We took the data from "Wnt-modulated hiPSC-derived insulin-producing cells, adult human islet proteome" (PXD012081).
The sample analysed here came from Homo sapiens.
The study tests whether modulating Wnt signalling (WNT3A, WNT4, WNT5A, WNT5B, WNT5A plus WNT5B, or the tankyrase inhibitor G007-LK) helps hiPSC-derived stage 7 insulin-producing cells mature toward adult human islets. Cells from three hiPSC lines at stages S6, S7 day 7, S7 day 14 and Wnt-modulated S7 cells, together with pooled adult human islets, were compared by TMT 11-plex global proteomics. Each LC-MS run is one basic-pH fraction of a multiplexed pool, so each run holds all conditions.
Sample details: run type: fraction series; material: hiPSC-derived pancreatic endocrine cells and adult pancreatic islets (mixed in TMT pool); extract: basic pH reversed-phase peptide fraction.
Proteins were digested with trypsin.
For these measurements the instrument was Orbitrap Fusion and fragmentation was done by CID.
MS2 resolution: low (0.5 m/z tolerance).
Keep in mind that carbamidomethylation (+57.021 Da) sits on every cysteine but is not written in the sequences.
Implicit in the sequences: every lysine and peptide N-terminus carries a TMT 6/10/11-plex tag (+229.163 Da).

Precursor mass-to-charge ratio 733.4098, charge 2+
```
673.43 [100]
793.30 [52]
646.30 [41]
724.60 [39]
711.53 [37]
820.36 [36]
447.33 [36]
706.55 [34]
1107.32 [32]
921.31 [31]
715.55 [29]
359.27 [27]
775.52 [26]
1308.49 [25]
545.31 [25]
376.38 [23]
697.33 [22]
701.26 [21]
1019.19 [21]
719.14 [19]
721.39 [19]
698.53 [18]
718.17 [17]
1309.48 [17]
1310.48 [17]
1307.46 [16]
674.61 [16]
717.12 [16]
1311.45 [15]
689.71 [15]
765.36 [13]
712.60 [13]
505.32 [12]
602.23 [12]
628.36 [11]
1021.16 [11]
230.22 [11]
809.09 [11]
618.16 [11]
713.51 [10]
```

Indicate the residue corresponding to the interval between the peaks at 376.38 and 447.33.
The two peaks differ by 70.95; this matches alanine (A), residue mass 71.04.

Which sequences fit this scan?
EWTFPEAK
Confidence: 0.99

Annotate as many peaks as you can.
ion	m/z
y1	376.38
y2	447.33
y4	673.43
y5	820.36
y6	921.31
y7	1107.32
b1	359.27
b2	545.31
b3	646.30
b4	793.30
b3-H2O	628.36
a3	618.16
a4	765.36
parent-H2O^2+	724.60
y4 M+1	674.61

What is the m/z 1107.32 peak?
The identity of the m/z 1107.32 peak is y7: the last 7 residues (WTFPEAK), charge 1+.

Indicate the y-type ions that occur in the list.
y1, y2, y4, y5, y6 and y7.

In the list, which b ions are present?
b1, b2, b3 and b4.

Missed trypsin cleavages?
No.